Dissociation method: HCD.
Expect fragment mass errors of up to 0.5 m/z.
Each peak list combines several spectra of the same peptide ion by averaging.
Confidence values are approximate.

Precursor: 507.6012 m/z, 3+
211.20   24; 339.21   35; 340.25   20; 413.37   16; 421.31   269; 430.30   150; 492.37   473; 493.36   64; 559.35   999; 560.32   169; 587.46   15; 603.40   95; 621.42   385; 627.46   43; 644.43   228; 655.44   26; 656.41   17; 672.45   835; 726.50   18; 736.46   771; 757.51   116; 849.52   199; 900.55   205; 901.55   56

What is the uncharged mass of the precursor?
1519.782 Da. Working: subtract the proton mass 1.00728 from the m/z, then multiply by 3.

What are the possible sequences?
RLC(cam)ELLDEAFVR - firm

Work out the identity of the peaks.
211.20 is y3²⁺ | 421.31 is y3 | 430.30 is b3 | 492.37 is y4 | 493.36 is y4 13C | 559.35 is b4 | 560.32 is b4 13C | 603.40 is y5-H2O | 621.42 is y5 | 644.43 is a5 | 655.44 is b5-NH3 | 672.45 is b5 | 736.46 is y6 | 757.51 is a6 | 849.52 is y7 | 900.55 is b7 | 901.55 is b7 13C

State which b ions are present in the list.
b3, b4, b5 and b7.